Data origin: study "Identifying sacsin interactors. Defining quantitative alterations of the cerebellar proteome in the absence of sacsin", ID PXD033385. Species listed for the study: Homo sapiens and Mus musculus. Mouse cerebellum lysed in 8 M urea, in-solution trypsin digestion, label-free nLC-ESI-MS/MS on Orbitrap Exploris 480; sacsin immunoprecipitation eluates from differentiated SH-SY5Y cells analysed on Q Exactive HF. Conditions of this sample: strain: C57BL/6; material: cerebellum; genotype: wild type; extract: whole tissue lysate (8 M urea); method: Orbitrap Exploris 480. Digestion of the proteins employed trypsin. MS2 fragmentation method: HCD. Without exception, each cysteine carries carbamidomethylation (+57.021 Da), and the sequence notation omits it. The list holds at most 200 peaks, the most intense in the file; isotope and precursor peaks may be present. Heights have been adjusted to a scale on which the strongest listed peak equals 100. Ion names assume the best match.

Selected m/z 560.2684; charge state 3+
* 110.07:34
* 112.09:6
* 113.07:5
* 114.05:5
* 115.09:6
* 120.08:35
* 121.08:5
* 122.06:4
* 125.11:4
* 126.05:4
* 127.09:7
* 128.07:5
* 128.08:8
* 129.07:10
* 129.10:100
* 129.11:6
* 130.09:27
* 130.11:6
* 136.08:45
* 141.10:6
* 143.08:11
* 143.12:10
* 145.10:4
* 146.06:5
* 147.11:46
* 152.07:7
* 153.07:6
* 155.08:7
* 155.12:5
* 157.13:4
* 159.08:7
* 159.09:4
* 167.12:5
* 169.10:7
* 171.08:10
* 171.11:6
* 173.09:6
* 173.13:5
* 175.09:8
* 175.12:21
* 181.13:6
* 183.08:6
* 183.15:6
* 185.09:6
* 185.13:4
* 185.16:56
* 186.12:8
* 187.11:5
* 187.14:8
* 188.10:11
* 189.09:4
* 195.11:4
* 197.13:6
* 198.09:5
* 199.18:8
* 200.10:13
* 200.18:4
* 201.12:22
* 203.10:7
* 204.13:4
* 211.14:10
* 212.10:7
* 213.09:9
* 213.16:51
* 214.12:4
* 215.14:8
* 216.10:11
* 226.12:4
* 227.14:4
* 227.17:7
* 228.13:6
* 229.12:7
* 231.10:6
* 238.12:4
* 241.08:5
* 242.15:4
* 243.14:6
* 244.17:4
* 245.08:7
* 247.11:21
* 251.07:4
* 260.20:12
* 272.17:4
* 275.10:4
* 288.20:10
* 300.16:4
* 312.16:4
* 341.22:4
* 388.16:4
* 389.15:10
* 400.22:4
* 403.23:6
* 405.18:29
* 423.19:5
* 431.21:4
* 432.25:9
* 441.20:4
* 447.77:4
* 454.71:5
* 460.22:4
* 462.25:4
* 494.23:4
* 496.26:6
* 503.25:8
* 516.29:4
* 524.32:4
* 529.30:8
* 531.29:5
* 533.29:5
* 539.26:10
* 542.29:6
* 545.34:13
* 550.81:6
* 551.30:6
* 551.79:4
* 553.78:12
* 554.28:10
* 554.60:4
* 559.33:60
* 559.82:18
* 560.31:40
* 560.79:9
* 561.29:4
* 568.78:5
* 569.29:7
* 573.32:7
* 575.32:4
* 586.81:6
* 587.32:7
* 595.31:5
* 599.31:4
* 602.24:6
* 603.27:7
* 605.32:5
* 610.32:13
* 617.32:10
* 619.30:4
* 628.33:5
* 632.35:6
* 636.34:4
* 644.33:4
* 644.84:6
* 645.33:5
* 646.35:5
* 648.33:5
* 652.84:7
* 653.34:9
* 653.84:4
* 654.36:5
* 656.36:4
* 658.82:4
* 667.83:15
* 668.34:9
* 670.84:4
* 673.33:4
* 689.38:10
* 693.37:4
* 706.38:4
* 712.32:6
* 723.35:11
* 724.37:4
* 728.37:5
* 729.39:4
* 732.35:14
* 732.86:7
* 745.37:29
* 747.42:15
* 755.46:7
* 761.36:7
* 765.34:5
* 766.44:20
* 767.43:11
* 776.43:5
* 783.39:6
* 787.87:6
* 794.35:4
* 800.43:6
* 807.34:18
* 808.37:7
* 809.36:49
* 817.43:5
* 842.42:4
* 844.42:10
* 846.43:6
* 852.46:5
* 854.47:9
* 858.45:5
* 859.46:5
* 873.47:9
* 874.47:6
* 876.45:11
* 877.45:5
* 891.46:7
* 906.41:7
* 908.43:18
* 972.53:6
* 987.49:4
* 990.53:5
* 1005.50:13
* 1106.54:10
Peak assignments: 147.11 -> y1+; 432.25 -> y3+; 545.34 -> y4+; 747.42 -> y5+; 876.45 -> y6+; 1005.50 -> y7+; 503.25 -> y7++; 1106.54 -> y8+; 553.78 -> y8++; 610.32 -> y9++; 667.83 -> y10++; 732.35 -> y11++; 216.10 -> b2+; 129.10 -> y1-H2O+; 130.09 -> y1-NH3+; 729.39 -> y5-H2O+; 858.45 -> y6-H2O+; 987.49 -> y7-H2O+; 658.82 -> y10-H2O++; 723.35 -> y11-H2O++; 198.09 -> b2-H2O+; 188.10 -> a2+; 554.60 -> precursor-NH3+++; 112.09 -> immonium R-NH3; 129.11 -> immonium R; 159.09 -> immonium W; 130.11 -> y1-H2O+ iso1; 554.28 -> y8++ iso1; 668.34 -> y10++ iso1; 732.86 -> y11++ iso1; 859.46 -> y6-H2O+ iso1; 877.45 -> y6+ iso1
Possible peptides:
- NTEDLTEEW[Oxidation]LREK (prob. 0.90)
PTMs: oxidation on W9
Mass error: -0.7 ppm
Cleavages seen: 10 of 12
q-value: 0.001
Order not shown by the fragments: N1-T2, R11-E12